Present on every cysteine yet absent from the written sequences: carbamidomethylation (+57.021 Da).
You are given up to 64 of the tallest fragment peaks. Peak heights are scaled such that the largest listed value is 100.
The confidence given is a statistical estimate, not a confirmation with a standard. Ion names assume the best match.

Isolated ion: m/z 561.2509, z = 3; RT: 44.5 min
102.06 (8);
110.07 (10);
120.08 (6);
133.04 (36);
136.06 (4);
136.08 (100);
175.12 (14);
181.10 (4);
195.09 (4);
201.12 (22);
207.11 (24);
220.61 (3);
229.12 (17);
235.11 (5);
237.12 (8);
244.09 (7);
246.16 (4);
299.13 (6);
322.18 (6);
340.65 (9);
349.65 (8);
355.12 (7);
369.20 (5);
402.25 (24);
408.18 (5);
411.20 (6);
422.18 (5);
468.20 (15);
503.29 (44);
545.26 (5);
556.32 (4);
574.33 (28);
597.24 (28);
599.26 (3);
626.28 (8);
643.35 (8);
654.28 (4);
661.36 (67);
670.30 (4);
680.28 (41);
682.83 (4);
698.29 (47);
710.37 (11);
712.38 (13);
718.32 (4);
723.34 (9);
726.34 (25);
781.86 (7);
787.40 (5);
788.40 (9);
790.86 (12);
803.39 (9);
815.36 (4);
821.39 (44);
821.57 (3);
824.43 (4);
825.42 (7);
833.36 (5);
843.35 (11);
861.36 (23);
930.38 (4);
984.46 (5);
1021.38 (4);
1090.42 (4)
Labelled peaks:
y1 175.12
y2 246.16
y4 402.25
y5 503.29
y6 574.33
y7 661.36
y8 821.39
y8(2+) 411.20
y9 984.46
b2 195.09
b3 355.12
b4 468.20
b5 597.24
b5(2+) 299.13
b6 698.29
b6(2+) 349.65
b7 861.36
b8 1021.38
y6-H2O 556.32
y7-H2O 643.35
y7-H2O(2+) 322.18
y8-H2O 803.39
y11-NH3(2+) 599.26
b6-H2O 680.28
b6-H2O(2+) 340.65
b7-H2O 843.35
b7-H2O(2+) 422.18
b9-H2O 1090.42
a6 670.30
a7 833.36
E immonium 102.06
H immonium 110.07
C(cam) immonium 133.04
Y immonium 136.08
First choice: HGCLETYCSATGVAR
Match confidence: 99%
Not ruled out: -
Modified residues: only the fixed ones
Monoisotopic mass: 1680.7348 Da
Share of listed intensity explained: 72%
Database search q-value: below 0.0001
Residues whose order the peaks leave open: H1-G2, G12-V13

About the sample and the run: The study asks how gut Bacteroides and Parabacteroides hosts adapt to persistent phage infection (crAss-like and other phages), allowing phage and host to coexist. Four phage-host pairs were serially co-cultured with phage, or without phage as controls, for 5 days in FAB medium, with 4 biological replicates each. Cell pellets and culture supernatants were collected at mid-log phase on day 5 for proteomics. Digestion was done with trypsin. Mass spectrometer: Orbitrap Exploris 480. Fragmentation method: HCD.